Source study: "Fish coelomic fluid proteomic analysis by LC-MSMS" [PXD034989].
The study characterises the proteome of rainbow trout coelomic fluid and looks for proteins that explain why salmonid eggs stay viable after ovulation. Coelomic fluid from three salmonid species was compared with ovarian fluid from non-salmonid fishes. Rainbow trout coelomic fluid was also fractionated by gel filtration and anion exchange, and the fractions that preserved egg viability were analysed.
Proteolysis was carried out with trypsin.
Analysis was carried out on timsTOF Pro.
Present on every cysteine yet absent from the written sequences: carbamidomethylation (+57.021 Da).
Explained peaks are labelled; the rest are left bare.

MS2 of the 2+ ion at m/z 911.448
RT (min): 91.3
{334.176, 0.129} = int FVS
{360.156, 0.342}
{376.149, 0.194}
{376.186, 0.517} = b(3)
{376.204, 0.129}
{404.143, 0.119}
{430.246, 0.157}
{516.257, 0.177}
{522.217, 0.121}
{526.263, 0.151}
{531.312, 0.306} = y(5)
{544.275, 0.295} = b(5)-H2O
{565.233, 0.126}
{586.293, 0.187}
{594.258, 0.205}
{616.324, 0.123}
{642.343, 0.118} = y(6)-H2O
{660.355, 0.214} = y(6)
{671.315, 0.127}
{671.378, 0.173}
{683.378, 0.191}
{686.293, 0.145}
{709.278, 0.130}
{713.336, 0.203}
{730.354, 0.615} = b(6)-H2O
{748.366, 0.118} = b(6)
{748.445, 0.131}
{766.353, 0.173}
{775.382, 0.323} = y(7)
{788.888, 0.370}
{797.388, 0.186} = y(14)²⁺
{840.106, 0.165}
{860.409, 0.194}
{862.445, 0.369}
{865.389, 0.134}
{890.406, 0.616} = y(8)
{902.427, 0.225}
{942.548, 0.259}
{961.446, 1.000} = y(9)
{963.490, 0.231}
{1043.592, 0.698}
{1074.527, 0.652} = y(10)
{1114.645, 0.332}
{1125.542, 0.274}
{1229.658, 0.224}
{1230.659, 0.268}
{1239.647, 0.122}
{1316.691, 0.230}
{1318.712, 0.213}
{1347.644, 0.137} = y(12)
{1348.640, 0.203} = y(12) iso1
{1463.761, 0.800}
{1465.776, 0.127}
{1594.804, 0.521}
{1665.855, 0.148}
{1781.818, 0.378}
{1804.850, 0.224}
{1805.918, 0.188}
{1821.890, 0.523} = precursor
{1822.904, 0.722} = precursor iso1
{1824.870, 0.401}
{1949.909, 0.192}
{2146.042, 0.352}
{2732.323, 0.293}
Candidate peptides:
- EVFVSWLADDEPVTSK (confidence 0.99)
Modified residues: none | Formula: C83H124N18O28 | Calculated mass: 1820.8832 Da | Backbone bonds with an ion: 9 of 15 | Measured neutral mass: 1820.881 Da
Further peaks fit a co-eluting peptide: DLMFSDATTELIELPK (2+), giving b(3) 360.156, b(5) 594.258, y(8) 942.548, y(9) 1043.592, y(11) 1229.658, y(12) 1316.691, y(13) 1463.761, y(14) 1594.804